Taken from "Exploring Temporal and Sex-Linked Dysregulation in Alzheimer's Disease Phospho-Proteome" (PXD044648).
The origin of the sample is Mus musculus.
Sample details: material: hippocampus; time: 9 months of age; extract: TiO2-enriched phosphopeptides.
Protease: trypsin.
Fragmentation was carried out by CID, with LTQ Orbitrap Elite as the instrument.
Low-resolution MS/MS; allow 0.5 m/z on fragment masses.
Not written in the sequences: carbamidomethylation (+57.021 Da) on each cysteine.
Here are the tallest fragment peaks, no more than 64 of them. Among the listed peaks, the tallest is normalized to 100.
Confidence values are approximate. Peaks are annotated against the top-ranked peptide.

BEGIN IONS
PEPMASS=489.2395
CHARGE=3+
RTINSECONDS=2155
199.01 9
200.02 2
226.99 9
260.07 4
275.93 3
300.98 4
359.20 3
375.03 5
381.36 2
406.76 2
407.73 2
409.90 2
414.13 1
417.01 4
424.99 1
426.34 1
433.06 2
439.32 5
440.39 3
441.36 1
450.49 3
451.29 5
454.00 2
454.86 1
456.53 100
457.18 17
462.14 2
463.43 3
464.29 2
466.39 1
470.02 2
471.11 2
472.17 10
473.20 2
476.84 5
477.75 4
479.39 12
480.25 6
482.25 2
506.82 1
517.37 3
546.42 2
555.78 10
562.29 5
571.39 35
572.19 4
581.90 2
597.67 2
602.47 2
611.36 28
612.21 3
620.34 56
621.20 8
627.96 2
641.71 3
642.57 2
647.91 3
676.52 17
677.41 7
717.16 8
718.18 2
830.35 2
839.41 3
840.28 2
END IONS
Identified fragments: 199.01 is a2, 226.99 is b2, 359.20 is y5^2, 375.03 is b6^2, 433.06 is y3, 456.53 is precursor-H3PO4^3, 472.17 is y7^2, 555.78 is y8^2, 571.39 is y9-H3PO4^2, 611.36 is y9-H2O^2, 620.34 is y9^2, 676.52 is y10^2, 717.16 is y5, 718.18 is y5 M+1
Proposed peptide: IIES(ph)PERKEER, firm
Mods: phosphorylation on S4
Formula: C58H101N18O24P
Calculated mass: 1464.6974 Da
Precursor error: -0.5 ppm
Intensity explained: 64%
Bond coverage: 6 of 10
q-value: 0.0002
Protein: Disks large-associated protein 2 (Dlgap2, Q8BJ42)
Residues: 980-990
Order taken from the database: P5-E6, R7-K8, E9-R11